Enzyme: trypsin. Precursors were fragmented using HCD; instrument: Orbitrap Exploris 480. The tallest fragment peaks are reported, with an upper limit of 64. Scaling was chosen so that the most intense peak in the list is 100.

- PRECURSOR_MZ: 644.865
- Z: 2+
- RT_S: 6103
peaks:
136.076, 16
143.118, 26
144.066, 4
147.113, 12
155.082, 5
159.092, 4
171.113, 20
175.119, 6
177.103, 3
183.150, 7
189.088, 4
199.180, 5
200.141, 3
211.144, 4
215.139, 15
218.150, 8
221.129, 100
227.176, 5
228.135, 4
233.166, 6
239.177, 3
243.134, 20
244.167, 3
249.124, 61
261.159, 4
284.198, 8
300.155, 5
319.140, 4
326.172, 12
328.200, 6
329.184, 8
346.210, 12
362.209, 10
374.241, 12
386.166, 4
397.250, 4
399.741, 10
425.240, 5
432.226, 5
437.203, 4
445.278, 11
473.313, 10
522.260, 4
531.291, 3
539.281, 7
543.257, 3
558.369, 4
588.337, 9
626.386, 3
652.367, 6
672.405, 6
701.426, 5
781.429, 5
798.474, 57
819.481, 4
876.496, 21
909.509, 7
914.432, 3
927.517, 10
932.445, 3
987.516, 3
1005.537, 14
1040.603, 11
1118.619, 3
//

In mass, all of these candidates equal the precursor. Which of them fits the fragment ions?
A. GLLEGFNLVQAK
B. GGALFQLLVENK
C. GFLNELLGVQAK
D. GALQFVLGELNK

A

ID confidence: 99%
Labelled peaks: a2 (143.118), y1 (147.113), b2 (171.113), y2-H2O (200.141), y2 (218.150), b3 (284.198), int(LEG) (300.155), int(GFN) (319.140), y3-H2O (328.200), y3-NH3 (329.184), y3 (346.210), int(GFNL) (432.226), y4 (445.278), y6 (672.405), y7 (819.481), y8 (876.496), y9 (1005.537), y10 (1118.619)